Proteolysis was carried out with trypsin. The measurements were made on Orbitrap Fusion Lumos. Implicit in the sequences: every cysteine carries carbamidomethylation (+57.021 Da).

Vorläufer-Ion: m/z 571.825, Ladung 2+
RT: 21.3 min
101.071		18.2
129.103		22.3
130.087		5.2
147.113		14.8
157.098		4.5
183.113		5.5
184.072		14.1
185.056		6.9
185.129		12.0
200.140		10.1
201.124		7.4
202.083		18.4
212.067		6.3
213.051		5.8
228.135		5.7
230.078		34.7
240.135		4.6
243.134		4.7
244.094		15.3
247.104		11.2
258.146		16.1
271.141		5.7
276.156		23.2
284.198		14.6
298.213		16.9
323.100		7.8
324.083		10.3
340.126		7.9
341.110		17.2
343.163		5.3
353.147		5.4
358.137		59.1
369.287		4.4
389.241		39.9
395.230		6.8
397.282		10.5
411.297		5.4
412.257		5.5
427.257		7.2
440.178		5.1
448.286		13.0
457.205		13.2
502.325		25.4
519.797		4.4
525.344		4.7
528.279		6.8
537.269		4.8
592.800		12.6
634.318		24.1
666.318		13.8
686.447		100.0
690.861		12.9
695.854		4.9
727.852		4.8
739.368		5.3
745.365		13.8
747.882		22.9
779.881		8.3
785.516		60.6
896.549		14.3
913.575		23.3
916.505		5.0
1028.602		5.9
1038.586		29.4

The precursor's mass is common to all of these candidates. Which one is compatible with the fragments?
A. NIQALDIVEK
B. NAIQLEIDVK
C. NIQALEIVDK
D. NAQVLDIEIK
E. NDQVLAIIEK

The answer is E. For the b and y ions, the match counts are 4 for A, 2 for B, 3 for C, 4 for D and 11 for E.

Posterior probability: 99%
What each peak is: Imm-Q 101.071, y1-18 129.103, y1-17 130.087, y1 147.113, int. LA 185.129, int. QV-28 200.140, a2 202.083, b2-18 212.067, b2-17 213.051, int. QV 228.135, b2 230.078, int. IE 243.134, int. DQ 244.094, y2-18 258.146, y2 276.156, int. VLA 284.198, int. LAI 298.213, b3-18 340.126, b3-17 341.110, int. DQV 343.163, b3 358.137, y3 389.241, int. VLAI 397.282, int. LAII 411.297, int. QVLA 412.257, int. AIIE 427.257, b4-17 440.178, y8-18^2+ 448.286, b4 457.205, y4 502.325, y6 686.447, y7 785.516, y8-17 896.549, y8 913.575, y9 1028.602